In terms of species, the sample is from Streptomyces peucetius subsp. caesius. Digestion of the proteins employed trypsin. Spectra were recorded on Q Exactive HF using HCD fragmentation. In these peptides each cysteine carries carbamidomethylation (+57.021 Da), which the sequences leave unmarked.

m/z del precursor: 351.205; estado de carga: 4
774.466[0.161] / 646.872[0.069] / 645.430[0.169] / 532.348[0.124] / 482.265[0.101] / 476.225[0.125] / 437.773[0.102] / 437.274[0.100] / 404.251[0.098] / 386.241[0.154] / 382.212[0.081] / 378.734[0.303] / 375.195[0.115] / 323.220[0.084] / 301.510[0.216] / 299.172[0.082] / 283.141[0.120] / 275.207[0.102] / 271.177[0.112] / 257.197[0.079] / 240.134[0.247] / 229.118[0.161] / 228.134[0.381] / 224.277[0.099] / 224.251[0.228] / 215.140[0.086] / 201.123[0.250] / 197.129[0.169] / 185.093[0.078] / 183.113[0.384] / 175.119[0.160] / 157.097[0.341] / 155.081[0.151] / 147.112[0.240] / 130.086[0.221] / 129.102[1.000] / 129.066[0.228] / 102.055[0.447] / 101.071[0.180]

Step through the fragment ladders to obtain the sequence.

With a charge of 4+, the precursor at m/z 351.205 amounts to 1400.791 Da as a neutral molecule.

y-ion series, C-terminus onward, starting at 19.018 (water plus a proton):
y1 147.112: +128.094 = K
y2 275.207: +128.095 = K
y3 404.251: +129.044 = E
y4 532.348: +128.097 = K
y5 645.430: +113.082 = L/I
y6 774.466: +129.036 = E
Going from the last y ion to the whole peptide (MH+): 627.33 = an unresolved gap

b series, N-terminal end first, starting from the mass of a proton (1.007):
b? 157.097: +156.090 = maybe R, or G + V; order not shown
b? 228.134: +71.037 = A
b? 299.172: +71.038 = A

Joining the ladders at b 299.172 and y 774.466: 329.17 = an unresolved gap

Putting the steps together: (156.090 Da)AA(329.17 Da)ELKEKK. This is not a full sequence. L = Leu or Ile.

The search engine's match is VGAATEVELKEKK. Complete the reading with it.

156.090 Da is VG, whose residues add up to 156.090.
329.17 Da is TEV, whose residues add up to 329.159.
Peptide mass: 1400.787 Da (calculated).

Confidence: 99%
Peak identities: 101.071 int GA-CO, 102.055 immonium E, 129.066 int GA, 129.102 a2, 130.086 y1-NH3, 147.112 y1, 157.097 b2, 201.123 int EV-CO, 228.134 b3, 229.118 int EV, 257.197 y2-H2O, 271.177 a4, 275.207 y2, 299.172 b4, 323.220 y5(2+), 378.734 y6-H2O(2+), 382.212 b5-H2O, 386.241 y3-H2O, 404.251 y3, 437.274 y7(2+), 437.773 y7(2+) 13C, 532.348 y4, 645.430 y5, 774.466 y6